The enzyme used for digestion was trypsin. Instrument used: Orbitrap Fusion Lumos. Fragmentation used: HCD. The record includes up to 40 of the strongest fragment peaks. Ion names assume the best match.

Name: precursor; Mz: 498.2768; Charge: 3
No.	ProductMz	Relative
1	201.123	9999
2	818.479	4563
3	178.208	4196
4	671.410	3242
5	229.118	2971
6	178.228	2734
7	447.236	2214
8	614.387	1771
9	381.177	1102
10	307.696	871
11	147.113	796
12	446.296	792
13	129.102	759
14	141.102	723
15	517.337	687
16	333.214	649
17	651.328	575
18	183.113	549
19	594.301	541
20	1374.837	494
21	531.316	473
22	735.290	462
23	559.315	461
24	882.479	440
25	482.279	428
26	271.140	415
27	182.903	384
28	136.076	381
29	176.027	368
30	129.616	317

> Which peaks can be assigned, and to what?
y1-H2O (129.102) | y1 (147.113) | a2 (201.123) | b2 (229.118) | y6++ (307.696) | y3 (333.214) | y4 (446.296) | int. FGK(gg) (447.236) | y5 (517.337) | y10++ (559.315) | int. FGK(gg)F (594.301) | y6 (614.387) | y7 (671.410) | y8 (818.479)

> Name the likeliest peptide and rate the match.
DLFGK(gg)FGPALSVK
Probability correct: 99%

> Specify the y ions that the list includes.
y1, y3, y4, y5, y6, y7, y8 and y10.